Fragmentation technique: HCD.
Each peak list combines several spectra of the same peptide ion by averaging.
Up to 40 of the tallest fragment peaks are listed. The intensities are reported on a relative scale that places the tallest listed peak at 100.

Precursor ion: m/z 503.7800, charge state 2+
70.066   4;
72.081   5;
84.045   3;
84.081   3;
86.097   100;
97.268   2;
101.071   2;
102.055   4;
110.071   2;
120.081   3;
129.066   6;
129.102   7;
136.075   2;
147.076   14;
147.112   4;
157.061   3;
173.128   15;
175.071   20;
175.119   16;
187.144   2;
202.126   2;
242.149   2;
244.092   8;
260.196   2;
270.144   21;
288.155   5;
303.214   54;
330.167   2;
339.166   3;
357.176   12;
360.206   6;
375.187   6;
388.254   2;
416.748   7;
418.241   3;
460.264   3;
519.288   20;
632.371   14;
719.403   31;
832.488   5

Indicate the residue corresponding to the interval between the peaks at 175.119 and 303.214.
The distance between the peaks is 128.095, which fits the residue mass of lysine (K), 128.095.

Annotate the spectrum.
y1 175.119, y2 303.214, y3 418.241, y4 519.288, y5 632.371, y6 719.403, y6++ 360.206, y7 832.488, y7++ 416.748, y8++ 460.264, b2 175.071, b3 288.155, b4 375.187, b2-H2O 157.061, b3-H2O 270.144, b4-H2O 357.176, a2 147.076, int(ITD) 330.167, imm(K-NH3) 84.081, imm(L/I) 86.097

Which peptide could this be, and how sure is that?
  SSLSITDKR	99%